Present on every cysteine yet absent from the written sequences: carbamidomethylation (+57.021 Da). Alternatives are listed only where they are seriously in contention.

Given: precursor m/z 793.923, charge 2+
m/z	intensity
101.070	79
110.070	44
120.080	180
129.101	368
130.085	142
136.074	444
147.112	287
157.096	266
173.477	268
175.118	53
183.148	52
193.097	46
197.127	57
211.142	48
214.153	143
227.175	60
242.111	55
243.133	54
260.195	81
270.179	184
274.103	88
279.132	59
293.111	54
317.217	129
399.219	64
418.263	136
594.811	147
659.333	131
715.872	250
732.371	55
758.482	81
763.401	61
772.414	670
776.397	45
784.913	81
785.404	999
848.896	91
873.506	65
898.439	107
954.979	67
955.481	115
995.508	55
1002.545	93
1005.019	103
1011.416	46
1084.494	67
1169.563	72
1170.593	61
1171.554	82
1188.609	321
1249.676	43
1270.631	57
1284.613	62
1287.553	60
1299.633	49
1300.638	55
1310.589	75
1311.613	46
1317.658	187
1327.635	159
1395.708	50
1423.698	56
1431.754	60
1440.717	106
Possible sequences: {"[Carbamyl]-LLEGEEDRLATGIK": "moderate"}
Neutral mass: 1585.831 Da
Peaks accounted for: 129.101 -> a1; 130.085 -> y1-NH3; 147.112 -> y1; 157.096 -> b1; 243.133 -> internal LE; 260.195 -> y2; 270.179 -> b2; 317.217 -> y3; 399.219 -> b3; 418.263 -> y4; 594.811 -> y11++; 659.333 -> y12++; 715.872 -> y13++; 758.482 -> y7; 784.913 -> precursor-H2O++; 785.404 -> precursor-NH3++; 873.506 -> y8; 1002.545 -> y9; 1169.563 -> b10; 1170.593 -> y11-H2O; 1188.609 -> y11; 1270.631 -> b11; 1299.633 -> y12-H2O; 1300.638 -> y12-NH3; 1317.658 -> y12; 1327.635 -> b12; 1423.698 -> b13-NH3; 1440.717 -> b13

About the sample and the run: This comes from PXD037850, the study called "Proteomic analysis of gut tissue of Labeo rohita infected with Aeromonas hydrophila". Sample from Labeo rohita. The sample: material: intestine tissue; treatment: vehicle (PBS injection); time: 48 hours post infection. Protease: trypsin. Mass spectrometer Orbitrap Fusion, fragmentation HCD.